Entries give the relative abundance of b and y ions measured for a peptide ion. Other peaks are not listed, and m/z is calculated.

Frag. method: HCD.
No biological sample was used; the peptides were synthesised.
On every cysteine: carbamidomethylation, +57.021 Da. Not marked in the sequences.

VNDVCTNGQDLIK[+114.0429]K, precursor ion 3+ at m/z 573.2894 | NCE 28
147.113 33 y1
214.119 36 b2
308.213 5 y4^2
329.146 75 b3
389.251 80 y2
428.214 21 b4
429.756 7 y6^2
458.267 9 y7^2
502.335 60 y3
588.245 15 b5
615.419 39 y4
645.827 44 y10^2
689.292 6 b6
695.361 28 y11^2
730.446 100 y5
752.875 32 y12^2
809.896 48 y13^2
858.504 18 y6
915.526 38 y7
1029.569 25 y8
1103.442 7 b10
1130.616 28 y9

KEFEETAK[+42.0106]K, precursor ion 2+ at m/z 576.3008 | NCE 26
147.113 22 y1
258.145 12 b2
317.218 22 y2
388.255 6 y3
405.213 9 b3
489.303 20 y4
534.256 5 b4
618.346 22 y5
663.298 15 b5
747.388 23 y6
835.383 12 b7
894.457 96 y7
1005.489 38 b8
1023.499 100 y8

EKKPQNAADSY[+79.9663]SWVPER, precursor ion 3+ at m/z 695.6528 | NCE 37
175.119 22 y1
201.111 3 y3^2
304.162 3 y2
386.240 2 b3
401.214 100 y3
500.283 32 y4
611.351 1 b5
686.362 23 y5
773.394 37 y6
793.338 1 b13^2
796.431 2 b7
867.468 2 b8
982.495 3 b9
1016.424 10 y7
1069.527 1 b10
1103.456 13 y8
1218.483 11 y9
1289.520 5 y10
1360.557 1 y11

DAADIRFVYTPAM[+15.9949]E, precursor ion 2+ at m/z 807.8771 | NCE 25
187.071 3 b2
258.108 1 b3
295.096 33 y2
366.133 5 y3
373.135 3 b4
463.186 100 y4
564.233 21 y5
576.788 3 b10^2
625.314 2 b11^2
642.321 3 b6
660.833 3 b12^2
727.297 4 y6
734.350 2 b13^2
789.389 2 b7
888.457 12 b8
1051.521 16 b9
1129.535 2 y9
1152.568 43 b10
1320.658 9 b12